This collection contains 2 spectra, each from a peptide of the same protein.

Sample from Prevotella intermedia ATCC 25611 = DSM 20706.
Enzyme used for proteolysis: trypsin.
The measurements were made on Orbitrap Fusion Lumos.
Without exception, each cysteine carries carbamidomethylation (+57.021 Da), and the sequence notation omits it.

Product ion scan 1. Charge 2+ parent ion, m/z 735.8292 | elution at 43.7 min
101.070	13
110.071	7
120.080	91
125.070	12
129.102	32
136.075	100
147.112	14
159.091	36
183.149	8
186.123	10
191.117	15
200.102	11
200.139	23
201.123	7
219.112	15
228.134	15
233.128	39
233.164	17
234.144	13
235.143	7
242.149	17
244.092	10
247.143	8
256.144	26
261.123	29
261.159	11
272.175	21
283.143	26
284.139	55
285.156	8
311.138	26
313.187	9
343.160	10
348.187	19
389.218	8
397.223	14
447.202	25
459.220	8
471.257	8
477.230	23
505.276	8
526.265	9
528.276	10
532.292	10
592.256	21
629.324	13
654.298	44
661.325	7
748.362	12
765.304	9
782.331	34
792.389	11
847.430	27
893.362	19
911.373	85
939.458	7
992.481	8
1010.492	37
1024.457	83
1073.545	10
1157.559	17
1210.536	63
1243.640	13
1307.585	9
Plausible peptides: {"YPWIEW(kyn)DENSK": "90%"}
Explained peaks:
101.070	13	?
110.071	7	?
120.080	91	?
125.070	12	?
129.102	32	y1-H2O
136.075	100	imm. Y
147.112	14	y1
159.091	36	imm. W
183.149	8	?
186.123	10	?
191.117	15	?
200.102	11	?
200.139	23	?
201.123	7	?
219.112	15	?
228.134	15	?
233.128	39	a2
233.164	17	?
234.144	13	y2
235.143	7	?
242.149	17	?
244.092	10	internal EN
247.143	8	?
256.144	26	internal PW-CO
261.123	29	b2
261.159	11	?
272.175	21	?
283.143	26	?
284.139	55	internal PW
285.156	8	?
311.138	26	?
313.187	9	?
343.160	10	?
348.187	19	y3
389.218	8	?
397.223	14	internal PWI
447.202	25	b3
459.220	8	y4-H2O
471.257	8	?
477.230	23	y4
505.276	8	?
526.265	9	internal PWIE
528.276	10	?
532.292	10	?
592.256	21	y5
629.324	13	?
654.298	44	y10++
661.325	7	?
748.362	12	?
765.304	9	y6-NH3
782.331	34	y6
792.389	11	?
847.430	27	?
893.362	19	y7-H2O
911.373	85	y7
939.458	7	?
992.481	8	?
1010.492	37	?
1024.457	83	y8
1073.545	10	?
1157.559	17	?
1210.536	63	y9
1243.640	13	?
1307.585	9	y10

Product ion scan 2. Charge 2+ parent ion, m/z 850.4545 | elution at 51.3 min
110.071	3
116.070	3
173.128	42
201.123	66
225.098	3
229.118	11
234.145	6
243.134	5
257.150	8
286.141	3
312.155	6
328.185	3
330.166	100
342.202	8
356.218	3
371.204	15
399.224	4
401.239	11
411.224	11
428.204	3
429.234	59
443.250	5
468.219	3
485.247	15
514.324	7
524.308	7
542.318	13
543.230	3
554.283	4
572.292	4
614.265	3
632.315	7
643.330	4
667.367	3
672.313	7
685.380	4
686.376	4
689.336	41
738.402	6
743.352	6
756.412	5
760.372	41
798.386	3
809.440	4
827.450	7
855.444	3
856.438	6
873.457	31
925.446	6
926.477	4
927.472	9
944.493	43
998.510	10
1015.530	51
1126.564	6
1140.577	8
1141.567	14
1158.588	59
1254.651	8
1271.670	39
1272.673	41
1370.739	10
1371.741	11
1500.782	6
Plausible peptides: {"SLEVIE(me)AALAGFNHSK": "90%"}
Explained peaks:
110.071	3	imm. H
116.070	3	?
173.128	42	a2
201.123	66	b2
225.098	3	internal HS
229.118	11	internal EV
234.145	6	y2
243.134	5	internal LE
257.150	8	internal IE(me)
286.141	3	internal E(me)AA
312.155	6	b3-H2O
328.185	3	internal IE(me)A
330.166	100	b3
342.202	8	internal LEV
356.218	3	internal VIE(me)
371.204	15	y3
399.224	4	internal IE(me)AA
401.239	11	a4
411.224	11	b4-H2O
428.204	3	?
429.234	59	b4
443.250	5	?
468.219	3	y4-NH3
485.247	15	y4
514.324	7	a5
524.308	7	b5-H2O
542.318	13	b5
543.230	3	?
554.283	4	?
572.292	4	?
614.265	3	?
632.315	7	y5
643.330	4	?
667.367	3	b6-H2O
672.313	7	y6-NH3
685.380	4	b6
686.376	4	?
689.336	41	y6
738.402	6	b7-H2O
743.352	6	y7-NH3
756.412	5	b7
760.372	41	y7
798.386	3	?
809.440	4	b8-H2O
827.450	7	b8
855.444	3	y8-H2O
856.438	6	y8-NH3
873.457	31	y8
925.446	6	?
926.477	4	y9-H2O
927.472	9	y9-NH3
944.493	43	y9
998.510	10	y10-NH3
1015.530	51	y10
1126.564	6	?
1140.577	8	y11-H2O
1141.567	14	y11-NH3
1158.588	59	y11
1254.651	8	y12-NH3
1271.670	39	y12
1272.673	41	y12 isotope
1370.739	10	y13
1371.741	11	y13 isotope
1500.782	6	?

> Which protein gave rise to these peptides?
Small ribosomal subunit protein uS4 (rpsD, A0A0H5BM77).

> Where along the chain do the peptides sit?
SLEVIEAALAGFNHSK (147-162), YPWIEWDENSK (163-173).

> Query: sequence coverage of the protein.
The covered part amounts to 27 of 202 residues (13%).